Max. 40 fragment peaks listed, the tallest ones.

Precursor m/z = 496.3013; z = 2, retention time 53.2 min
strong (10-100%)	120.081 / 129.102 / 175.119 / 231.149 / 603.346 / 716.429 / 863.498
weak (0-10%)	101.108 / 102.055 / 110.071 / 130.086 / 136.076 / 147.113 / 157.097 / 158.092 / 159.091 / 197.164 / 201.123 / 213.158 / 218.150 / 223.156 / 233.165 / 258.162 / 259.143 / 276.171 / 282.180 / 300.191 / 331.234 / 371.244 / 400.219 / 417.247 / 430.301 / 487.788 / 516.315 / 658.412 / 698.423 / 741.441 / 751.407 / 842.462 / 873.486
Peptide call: KFLSVLER 99%
Modified residues: none
Formula: C46H78N12O12
Calculated monoisotopic mass: 990.5862 Da
Protein match: Epoxide hydrolase 1 (EPHX1, P07099)
Location: 447-454
Precursor neutral mass: 990.588 Da
Order not shown by the fragments: L6-E7
Assignments:
175.119,y1
417.247,y3
516.315,y4
603.346,y5
716.429,y6
863.498,y7
276.171,b2
158.092,y1-NH3
400.219,y3-NH3
698.423,y6-H2O
258.162,b2-H2O
259.143,b2-NH3
371.244,b3-H2O
101.108,a1
487.788,precursor-NH3^2
201.123,int LS
213.158,int VL
282.180,int LSV-H2O
300.191,int LSV
102.055,imm. E
120.081,imm. F

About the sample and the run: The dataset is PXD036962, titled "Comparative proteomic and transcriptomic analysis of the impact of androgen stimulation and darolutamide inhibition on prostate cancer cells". Species: Homo sapiens. Sample details: strain: VCaP; material: prostate cancer cell line. The peptides result from digestion with trypsin. Mass spectrometer Q Exactive Plus, fragmentation HCD.